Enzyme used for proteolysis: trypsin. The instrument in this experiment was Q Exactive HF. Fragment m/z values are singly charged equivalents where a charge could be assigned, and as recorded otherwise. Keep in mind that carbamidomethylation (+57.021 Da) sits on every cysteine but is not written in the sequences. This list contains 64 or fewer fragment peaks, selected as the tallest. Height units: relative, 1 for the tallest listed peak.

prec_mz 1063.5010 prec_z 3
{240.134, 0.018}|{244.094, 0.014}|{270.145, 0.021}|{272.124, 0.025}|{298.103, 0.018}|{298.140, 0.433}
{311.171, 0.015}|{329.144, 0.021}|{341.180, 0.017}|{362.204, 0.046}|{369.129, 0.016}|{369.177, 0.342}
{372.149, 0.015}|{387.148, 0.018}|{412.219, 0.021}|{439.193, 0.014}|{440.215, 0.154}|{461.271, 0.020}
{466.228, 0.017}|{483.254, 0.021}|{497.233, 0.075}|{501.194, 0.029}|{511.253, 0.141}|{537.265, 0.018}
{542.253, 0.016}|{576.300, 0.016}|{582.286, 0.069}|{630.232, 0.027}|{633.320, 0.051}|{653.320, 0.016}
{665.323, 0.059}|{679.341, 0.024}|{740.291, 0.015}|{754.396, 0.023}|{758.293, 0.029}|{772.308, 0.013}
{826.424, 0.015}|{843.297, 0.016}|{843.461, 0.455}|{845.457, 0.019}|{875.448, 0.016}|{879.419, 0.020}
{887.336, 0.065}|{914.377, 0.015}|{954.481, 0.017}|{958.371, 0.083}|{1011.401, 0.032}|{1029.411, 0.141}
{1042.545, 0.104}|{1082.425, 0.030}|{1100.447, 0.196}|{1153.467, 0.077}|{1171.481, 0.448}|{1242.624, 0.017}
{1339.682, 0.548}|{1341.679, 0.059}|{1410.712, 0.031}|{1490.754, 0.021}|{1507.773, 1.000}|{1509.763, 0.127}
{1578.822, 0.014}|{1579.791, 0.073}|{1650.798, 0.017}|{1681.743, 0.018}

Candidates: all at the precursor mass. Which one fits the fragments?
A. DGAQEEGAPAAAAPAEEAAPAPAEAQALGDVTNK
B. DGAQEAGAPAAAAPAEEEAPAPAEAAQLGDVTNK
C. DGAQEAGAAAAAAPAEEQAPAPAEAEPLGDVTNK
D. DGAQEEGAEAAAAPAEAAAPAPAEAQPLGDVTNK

D; DGAQEEGAEAAAAPAEAAAPAPAEAQPLGDVTNK. Ion types: b and y; matched: 9 for A, 7 for B, 9 for C and 23 for D.

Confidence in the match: 99%
What each peak is: 240.134 (int AAP) | 244.094 (b3) | 272.124 (int AEA) | 298.140 (int PAE) | 311.171 (int AAAP) | 329.144 (int AQE) | 362.204 (y3) | 369.177 (int APAE) | 372.149 (b4) | 387.148 (int QEE) | 440.215 (int PAEAA) | 461.271 (y4) | 466.228 (int PAPAE) | 497.233 (int PAEAQ) | 501.194 (b5) | 511.253 (int PAEAAA) | 537.265 (int PAPAEA) | 576.300 (y5) | 630.232 (b6) | 633.320 (y6) | 740.291 (b8-H2O) | 754.396 (y15(2+)) | 758.293 (b8) | 826.424 (y8-NH3) | 843.461 (y8) | 887.336 (b9) | 954.481 (y9-NH3) | 958.371 (b10) | 1011.401 (b11-H2O) | 1029.411 (b11) | 1042.545 (y10) | 1082.425 (b12-H2O) | 1100.447 (b12) | 1153.467 (b13-H2O) | 1171.481 (b13) | 1242.624 (y12) | 1339.682 (y13) | 1410.712 (y14) | 1490.754 (y15-NH3) | 1507.773 (y15) | 1578.822 (y16) | 1681.743 (b19)